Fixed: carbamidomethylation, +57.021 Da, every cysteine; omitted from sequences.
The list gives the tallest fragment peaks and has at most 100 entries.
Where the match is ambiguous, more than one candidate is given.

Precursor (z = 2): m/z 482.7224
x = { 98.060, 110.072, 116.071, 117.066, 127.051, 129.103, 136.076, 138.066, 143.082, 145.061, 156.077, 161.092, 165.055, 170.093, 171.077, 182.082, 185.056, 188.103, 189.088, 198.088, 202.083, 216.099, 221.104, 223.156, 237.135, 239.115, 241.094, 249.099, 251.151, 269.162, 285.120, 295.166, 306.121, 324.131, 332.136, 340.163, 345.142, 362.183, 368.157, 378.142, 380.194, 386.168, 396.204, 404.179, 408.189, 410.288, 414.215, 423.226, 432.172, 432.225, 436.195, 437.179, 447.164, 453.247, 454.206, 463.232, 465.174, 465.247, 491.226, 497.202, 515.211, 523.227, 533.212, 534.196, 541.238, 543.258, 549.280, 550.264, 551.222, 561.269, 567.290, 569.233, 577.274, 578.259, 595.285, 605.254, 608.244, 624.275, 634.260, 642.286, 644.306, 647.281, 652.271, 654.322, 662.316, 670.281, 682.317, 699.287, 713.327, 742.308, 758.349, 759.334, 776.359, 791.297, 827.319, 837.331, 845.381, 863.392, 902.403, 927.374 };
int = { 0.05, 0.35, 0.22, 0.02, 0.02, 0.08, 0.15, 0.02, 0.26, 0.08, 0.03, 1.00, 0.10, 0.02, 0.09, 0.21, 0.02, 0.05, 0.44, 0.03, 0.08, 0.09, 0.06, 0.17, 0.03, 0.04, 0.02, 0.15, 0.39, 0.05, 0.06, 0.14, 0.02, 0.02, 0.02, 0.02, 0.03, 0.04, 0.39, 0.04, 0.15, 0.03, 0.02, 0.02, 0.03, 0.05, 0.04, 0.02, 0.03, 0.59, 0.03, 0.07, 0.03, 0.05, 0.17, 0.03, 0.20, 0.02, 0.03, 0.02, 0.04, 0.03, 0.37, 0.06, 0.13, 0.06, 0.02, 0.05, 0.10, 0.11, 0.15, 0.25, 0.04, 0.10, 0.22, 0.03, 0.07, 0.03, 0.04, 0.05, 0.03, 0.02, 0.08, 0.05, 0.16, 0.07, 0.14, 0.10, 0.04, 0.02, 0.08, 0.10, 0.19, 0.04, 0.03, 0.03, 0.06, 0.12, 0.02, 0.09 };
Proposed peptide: TSNTEHLY
Match confidence: 0.99
Modifications: none | Elemental formula: C41H61N11O16 | Precursor mass error: +0.5 ppm | Explained intensity: 56% | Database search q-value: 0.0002 | Protein: Proteasome activator complex subunit 3 (psme-3, Q95PZ7) | Residues: 241-248 | Organism: Caenorhabditis elegans | Neutral mass: 963.430 Da | Specificity: one end was not made by the enzyme | Order not fixed by the main ion series: none
Peak assignments:
161.092	a2
432.225	y3
189.088	b2
251.151	int. HL
368.157	int. TEH
110.072	imm. H
182.082	y1
776.359	y6
223.156	int. HL-CO
662.316	y5
380.194	int. EHL
136.076	imm. Y
295.166	y2
863.392	y7
561.269	y4
759.334	y6-NH3
216.099	int. NT
171.077	b2-H2O
652.271	b6-H2O
758.349	y6-H2O
202.083	int. SN
670.281	b6
285.120	b3-H2O
845.381	y7-H2O
543.258	y4-H2O
642.286	a6
188.103	int. NT-CO
362.183	int. EHL-H2O
515.211	b5-H2O
414.215	y3-H2O
198.088	int. NT-H2O
345.142	int. NTE
644.306	y5-H2O
386.168	b4-H2O
432.172	int. SNTE
404.179	b4

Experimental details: The sample was taken from Caenorhabditis elegans. Conditions of this sample: strain: syp-4::ha(ie29); gfp::cosa-1(meIs8); genotype: HA-tagged SYP-4, GFP-tagged COSA-1; material: meiotic nuclei from germline; time: young adult (48 hours after L1); medium: peptone-enriched nematode growth medium with E. coli OP50; treatment: bait: anti-HA antibody (SYP-4::HA); extract: anti-HA immunoprecipitation, in-gel digestion. Digestion enzyme: chymotrypsin.